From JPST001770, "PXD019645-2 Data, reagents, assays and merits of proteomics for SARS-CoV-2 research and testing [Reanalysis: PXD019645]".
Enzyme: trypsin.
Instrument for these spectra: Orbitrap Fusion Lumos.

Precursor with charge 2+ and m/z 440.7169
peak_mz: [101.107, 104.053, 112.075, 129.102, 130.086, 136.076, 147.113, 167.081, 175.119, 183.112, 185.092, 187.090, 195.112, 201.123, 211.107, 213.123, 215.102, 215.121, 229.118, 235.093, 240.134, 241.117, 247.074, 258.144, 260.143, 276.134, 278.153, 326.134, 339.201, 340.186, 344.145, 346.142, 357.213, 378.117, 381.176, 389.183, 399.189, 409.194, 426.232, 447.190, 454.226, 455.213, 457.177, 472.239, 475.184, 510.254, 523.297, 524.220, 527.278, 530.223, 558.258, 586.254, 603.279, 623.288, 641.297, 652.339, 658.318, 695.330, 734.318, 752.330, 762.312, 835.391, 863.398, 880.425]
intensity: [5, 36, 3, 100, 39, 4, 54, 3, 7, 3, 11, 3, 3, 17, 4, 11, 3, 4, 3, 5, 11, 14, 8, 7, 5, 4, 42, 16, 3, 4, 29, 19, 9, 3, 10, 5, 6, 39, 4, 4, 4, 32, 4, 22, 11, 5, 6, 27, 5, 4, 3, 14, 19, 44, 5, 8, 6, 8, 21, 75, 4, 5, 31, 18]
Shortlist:
1. KEVDMMK (confidence 99%)
PTMs: none
Chemical formula: C36H65N9O12S2
Calculated mass: 879.4194 Da
Error: -0.2 ppm
Explained intensity: 80%
Bonds covered: 6 of 6
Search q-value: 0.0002
Precursor neutral mass: 879.419 Da
Fragment matches:
147.113	y1
278.153	y2
409.194	y3
524.220	y4
623.288	y5
752.330	y6
258.144	b2
357.213	b3
472.239	b4
603.279	b5
734.318	b6
129.102	y1-H2O
130.086	y1-NH3
260.143	y2-H2O
240.134	b2-H2O
241.117	b2-NH3
339.201	b3-H2O
340.186	b3-NH3
454.226	b4-H2O
455.213	b4-NH3
586.254	b5-NH3
101.107	a1
880.425	parent
201.123	int. EV-CO
211.107	int. EV-H2O
215.102	int. VD
229.118	int. EV
247.074	int. DM
326.134	int. EVD-H2O
344.145	int. EVD
346.142	int. VDM
378.117	int. DMM
475.184	int. EVDM
104.053	immonium M